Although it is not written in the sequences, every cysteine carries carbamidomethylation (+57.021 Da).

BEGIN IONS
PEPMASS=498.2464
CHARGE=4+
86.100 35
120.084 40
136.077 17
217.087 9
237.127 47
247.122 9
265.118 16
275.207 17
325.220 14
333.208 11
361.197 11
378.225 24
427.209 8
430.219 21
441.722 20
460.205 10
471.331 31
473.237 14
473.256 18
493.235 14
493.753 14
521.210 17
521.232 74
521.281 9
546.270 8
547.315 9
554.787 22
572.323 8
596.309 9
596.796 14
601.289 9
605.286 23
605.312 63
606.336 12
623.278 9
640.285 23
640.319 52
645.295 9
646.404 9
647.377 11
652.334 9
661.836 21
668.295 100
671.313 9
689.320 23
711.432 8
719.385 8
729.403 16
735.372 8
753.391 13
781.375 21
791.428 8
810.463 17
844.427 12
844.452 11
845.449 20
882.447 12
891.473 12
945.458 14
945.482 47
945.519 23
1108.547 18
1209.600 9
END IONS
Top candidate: RGFCFITYTDEEPVKK (very strong, 99%)
Mods: only the fixed ones | Precursor error: -5.1 ppm | Matched intensity: 52% | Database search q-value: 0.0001 | From protein: Heterogeneous nuclear ribonucleoprotein D-like (HNRNPDL, O14979) | Taxon: Homo sapiens | Measured neutral mass: 1988.956 Da
Fragment matches: 275.207 -> y2; 471.331 -> y4; 729.403 -> y6; 844.452 -> y7; 945.482 -> y8; 473.256 -> y8^2; 1108.547 -> y9; 554.787 -> y9^2; 1209.600 -> y10; 605.312 -> y10^2; 661.836 -> y11^2; 735.372 -> y12^2; 361.197 -> b3; 521.232 -> b4; 668.295 -> b5; 781.375 -> b6; 882.447 -> b7; 441.722 -> b7^2; 546.270 -> y9-NH3^2; 596.309 -> y10-H2O^2; 596.796 -> y10-NH3^2; 333.208 -> a3; 493.235 -> a4; 493.753 -> prec-H2O^4; 265.118 -> internal-TY; 325.220 -> internal-PVK; 136.077 -> Y immonium

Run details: This one is from Homo sapiens. Conditions of this sample: strain: 201B7 induced pluripotent stem cell line (passage 32); material: cell lysate tryptic digest. Digestion was done with trypsin. Which instrument? TripleTOF 5600.